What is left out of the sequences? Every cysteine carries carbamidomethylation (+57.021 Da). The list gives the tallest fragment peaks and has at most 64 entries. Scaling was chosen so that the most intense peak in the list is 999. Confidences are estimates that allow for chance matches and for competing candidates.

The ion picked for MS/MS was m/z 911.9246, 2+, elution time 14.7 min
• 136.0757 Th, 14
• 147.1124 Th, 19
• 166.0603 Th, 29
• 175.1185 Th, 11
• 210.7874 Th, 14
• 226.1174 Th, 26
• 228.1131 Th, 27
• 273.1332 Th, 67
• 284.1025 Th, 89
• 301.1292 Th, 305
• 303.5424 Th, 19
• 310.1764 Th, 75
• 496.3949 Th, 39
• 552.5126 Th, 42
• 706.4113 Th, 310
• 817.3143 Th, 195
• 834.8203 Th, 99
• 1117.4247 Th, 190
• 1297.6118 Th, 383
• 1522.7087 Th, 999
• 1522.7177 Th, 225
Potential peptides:
1. YHPQDCTTNPSLVYK (0.90)
Mods: only the fixed ones
Precursor error: -0.5 ppm
Intensity explained: 51%
Bond coverage: 5 of 14
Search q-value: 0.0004
Neutral mass: 1821.835 Da
What each peak is: y11 1297.6118 | y6 706.4113 | b2 301.1292 | y13 1522.7177 | b9 1117.4247 | y2 310.1764 | a2 273.1332 | internal PQ 226.1174 | y1 147.1124 | immonium Y 136.0757

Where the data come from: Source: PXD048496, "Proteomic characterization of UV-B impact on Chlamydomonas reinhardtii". Origin (species): Chlamydomonas reinhardtii. Experimental condition: material: cells, membrane-enriched pellet; treatment: control (UV-B blocked); time: 16 h; medium: High Salt Medium. Protease for the digest: trypsin. Instrument = Q Exactive HF.